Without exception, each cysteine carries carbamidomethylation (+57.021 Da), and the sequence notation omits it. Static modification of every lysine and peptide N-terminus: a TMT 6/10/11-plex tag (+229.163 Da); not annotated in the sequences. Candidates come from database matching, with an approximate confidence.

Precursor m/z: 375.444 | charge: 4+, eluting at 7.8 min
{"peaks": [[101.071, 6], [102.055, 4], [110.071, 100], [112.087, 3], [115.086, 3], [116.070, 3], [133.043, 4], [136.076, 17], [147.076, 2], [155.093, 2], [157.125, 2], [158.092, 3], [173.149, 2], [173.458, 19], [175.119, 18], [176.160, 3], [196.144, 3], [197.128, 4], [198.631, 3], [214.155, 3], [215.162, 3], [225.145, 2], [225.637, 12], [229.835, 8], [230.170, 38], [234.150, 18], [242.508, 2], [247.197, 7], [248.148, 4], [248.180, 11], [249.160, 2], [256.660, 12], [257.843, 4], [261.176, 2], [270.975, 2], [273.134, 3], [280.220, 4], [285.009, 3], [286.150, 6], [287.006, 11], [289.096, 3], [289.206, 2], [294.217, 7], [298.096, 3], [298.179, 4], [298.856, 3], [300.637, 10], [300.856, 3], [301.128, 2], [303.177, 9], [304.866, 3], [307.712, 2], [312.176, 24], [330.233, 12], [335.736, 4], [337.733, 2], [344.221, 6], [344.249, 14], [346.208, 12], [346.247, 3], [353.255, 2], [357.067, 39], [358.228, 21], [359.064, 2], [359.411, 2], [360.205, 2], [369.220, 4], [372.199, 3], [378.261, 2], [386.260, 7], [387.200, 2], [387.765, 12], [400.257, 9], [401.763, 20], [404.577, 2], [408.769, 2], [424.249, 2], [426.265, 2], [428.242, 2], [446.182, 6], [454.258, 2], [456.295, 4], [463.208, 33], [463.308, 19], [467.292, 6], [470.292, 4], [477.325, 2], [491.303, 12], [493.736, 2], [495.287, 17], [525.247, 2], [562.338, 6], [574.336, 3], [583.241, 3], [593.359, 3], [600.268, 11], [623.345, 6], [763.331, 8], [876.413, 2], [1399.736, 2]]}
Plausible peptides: {"QHQLYHCQR": "99%"}
Molecular formula: C61[13C]4H100N21[15N]O17S | Calculated monoisotopic mass: 1497.7462 Da | Matched intensity: 49% | Bond coverage: 8 of 8 | Taxon: Homo sapiens | Neutral mass: 1497.747 Da | Order not fixed by the main ion series: none
Annotation:
- 101.07: imm Q
- 110.07: imm H
- 112.09: imm R-NH3
- 133.04: imm C(cam)
- 136.08: imm Y
- 158.09: y(1)-NH3
- 175.12: y(1)
- 230.17: cleaved tag
- 248.15: b(2)++
- 273.13: internal YH-CO
- 286.15: y(2)-NH3
- 289.10: internal CQ
- 298.10: internal HC
- 300.64: y(4)++
- 301.13: internal YH
- 303.18: y(2)
- 312.18: b(3)++
- 330.23: a(1)
- 358.23: b(1)
- 360.21: b(4)-NH3++
- 446.18: y(3)-NH3
- 463.21: y(3)
- 467.29: a(2)
- 495.29: b(2)
- 583.24: y(4)-NH3
- 600.27: y(4)
- 623.35: b(3)
- 763.33: y(5)
- 876.41: y(6)

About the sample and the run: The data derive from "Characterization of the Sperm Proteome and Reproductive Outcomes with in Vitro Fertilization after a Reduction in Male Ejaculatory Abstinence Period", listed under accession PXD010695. The biological material was derived from Homo sapiens. Sample details: material: sperm from semen; clinical group: normal. The proteins were cleaved with trypsin. Precursors were fragmented using HCD; instrument: Orbitrap Fusion.